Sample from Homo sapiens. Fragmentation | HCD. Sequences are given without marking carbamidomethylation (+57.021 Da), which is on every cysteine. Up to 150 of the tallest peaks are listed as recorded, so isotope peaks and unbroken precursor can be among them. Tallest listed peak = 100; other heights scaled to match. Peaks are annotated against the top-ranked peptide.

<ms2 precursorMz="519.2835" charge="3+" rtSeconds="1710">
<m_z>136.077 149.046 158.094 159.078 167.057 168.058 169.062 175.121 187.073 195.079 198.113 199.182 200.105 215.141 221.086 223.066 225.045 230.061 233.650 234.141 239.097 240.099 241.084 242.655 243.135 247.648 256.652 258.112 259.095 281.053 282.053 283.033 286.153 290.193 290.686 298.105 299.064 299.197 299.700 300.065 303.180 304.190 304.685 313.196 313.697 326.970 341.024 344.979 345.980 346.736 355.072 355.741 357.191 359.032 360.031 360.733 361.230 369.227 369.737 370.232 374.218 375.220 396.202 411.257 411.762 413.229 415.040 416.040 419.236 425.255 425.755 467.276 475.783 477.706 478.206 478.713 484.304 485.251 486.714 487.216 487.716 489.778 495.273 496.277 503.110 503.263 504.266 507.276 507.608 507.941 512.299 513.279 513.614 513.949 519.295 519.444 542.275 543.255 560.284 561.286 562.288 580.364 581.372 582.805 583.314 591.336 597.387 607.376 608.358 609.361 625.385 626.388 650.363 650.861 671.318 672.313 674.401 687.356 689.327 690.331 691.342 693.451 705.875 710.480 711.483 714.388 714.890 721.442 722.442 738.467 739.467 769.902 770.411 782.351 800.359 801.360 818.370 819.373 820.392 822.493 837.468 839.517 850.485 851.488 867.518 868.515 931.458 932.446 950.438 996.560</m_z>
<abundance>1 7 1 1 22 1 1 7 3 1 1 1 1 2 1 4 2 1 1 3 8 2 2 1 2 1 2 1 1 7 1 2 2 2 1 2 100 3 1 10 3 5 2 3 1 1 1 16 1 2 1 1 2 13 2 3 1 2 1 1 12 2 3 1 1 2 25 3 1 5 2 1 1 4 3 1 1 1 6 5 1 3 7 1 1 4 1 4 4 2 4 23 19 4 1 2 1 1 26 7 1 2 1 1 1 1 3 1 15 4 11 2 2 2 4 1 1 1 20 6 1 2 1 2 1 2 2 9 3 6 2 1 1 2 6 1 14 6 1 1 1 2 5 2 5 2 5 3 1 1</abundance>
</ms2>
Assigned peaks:
ion	m/z
y1	175.12
y2	303.18
y3	374.22
y4	503.26
y5	560.28
y6	689.33
y7	818.37
y8	931.46
b5	625.39
b5++	313.20
b6	738.47
b6++	369.74
b7	867.52
b8	996.56
y1-NH3	158.09
y2-NH3	286.15
y3-NH3	357.19
y4-H2O	485.25
y5-H2O	542.28
y5-NH3	543.26
y6-H2O	671.32
y6-NH3	672.31
y7-H2O	800.36
b5-H2O	607.38
b5-NH3	608.36
b5-NH3++	304.69
b6-NH3	721.44
b6-H2O++	360.73
b7-NH3	850.49
b7-H2O++	425.26
b8-H2O++	489.78
b10-H2O++	582.81
parent-H2O+++	513.28
int. EG-CO	159.08
int. EG-H2O	169.06
int. EG	187.07
int. AQ	200.11
int. LE-CO	215.14
int. GEA-H2O	240.10
int. EE-H2O	241.08
int. LE	243.14
int. GEA	258.11
int. EE	259.10
b5++ 13C	313.70
y3 13C	375.22
b7-H2O++ 13C	425.76
y4 13C	504.27
parent-H2O+++ 13C	513.61
parent-H2O+++ 13C2	513.95
y5 13C	561.29
y5 13C2	562.29
b5-NH3 13C	609.36
b5 13C	626.39
y6 13C	690.33
b6-NH3 13C	722.44
b6 13C	739.47
y7-H2O 13C	801.36
y7 13C	819.37
b7-NH3 13C	851.49
b7 13C	868.52
Sequences that fit:
1. (ac)-LEKVLLEEGEAQR (confidence 0.90)
Mods: acetylation on the N-terminus
Formula: C67H114N18O24
Matched intensity: 45%
Bonds covered: 8 of 12
Protein match: Ubiquitin-like protein 4A (UBL4A, P11441)
Precursor neutral mass: 1554.829 Da
Order not fixed by the main ion series: L1-L5